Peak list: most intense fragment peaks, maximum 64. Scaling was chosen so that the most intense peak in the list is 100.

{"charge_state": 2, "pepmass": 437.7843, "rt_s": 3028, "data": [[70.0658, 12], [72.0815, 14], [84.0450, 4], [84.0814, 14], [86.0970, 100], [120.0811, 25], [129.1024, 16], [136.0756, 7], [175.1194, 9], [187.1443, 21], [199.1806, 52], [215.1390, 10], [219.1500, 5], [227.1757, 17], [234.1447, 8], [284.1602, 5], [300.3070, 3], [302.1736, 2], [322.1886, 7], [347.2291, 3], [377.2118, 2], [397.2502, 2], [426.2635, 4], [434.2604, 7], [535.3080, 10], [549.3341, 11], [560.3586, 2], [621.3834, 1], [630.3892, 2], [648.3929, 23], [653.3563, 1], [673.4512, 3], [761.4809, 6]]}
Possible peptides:
  LLLTSLSK, 99%
Modifications: none; Theoretical neutral mass: 873.5535 Da; Precursor mass error: +0.6 ppm; Cleavages seen: 6 of 7; Protein: PACRG-like protein (Pacrgl, Q9D3X5); Protein's organism: Mus musculus; Order not shown by the fragments: S7-K8
Labelled peaks:
84.0814: K-NH3 immonium
86.0970: L/I immonium
129.1024: y1-H2O
187.1443: int(LT-CO)
199.1806: a2
215.1390: int(LT)
227.1757: b2
234.1447: y2
284.1602: int(LTS-H2O)
302.1736: int(LTS)
347.2291: y3
434.2604: y4
535.3080: y5
648.3929: y6
761.4809: y7

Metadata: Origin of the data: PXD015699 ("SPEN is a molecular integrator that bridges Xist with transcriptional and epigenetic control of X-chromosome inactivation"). The analysed material came from Mus musculus. Proteins were cut into peptides with trypsin. Precursors were fragmented using HCD; instrument: Q Exactive HF-X.